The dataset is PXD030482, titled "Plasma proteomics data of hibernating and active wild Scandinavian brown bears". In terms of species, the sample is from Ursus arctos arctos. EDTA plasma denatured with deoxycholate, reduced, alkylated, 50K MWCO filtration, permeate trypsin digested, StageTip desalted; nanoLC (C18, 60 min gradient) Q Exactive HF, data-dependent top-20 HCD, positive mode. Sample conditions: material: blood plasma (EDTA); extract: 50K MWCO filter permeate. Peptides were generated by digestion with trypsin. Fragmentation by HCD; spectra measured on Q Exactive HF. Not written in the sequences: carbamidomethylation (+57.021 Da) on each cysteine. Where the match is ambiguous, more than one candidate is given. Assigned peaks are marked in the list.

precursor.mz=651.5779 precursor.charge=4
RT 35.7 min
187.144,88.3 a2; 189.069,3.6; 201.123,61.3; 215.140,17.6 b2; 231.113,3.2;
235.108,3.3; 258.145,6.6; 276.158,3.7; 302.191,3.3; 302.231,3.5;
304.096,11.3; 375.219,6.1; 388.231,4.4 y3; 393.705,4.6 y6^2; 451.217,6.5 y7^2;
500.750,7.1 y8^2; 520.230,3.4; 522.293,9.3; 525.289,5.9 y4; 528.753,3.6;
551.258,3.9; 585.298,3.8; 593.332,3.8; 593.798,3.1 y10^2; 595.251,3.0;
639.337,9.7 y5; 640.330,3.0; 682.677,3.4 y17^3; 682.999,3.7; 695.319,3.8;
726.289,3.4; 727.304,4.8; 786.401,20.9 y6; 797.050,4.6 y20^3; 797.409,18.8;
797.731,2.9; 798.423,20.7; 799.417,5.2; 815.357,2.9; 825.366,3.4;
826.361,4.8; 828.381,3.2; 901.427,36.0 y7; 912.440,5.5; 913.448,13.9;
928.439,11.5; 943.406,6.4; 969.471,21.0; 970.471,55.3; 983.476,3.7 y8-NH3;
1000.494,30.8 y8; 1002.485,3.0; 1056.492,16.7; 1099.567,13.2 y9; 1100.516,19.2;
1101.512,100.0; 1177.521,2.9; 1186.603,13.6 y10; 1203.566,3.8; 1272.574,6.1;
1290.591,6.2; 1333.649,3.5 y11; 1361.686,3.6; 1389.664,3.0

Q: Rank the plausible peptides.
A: TILDDLRAEDQFSVVDFNHNVR
ID confidence: 0.99

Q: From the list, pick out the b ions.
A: b2.

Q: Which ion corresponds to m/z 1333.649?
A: The signal at m/z 1333.649 corresponds to y11, namely the last 11 residues (FSVVDFNHNVR), charge 1+.

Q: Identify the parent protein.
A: Inter-alpha-trypsin inhibitor heavy chain 2 (ITIH2, A0A452R691, Ursus americanus), residues 335 to 356; number of other genes with the same peptide: 1.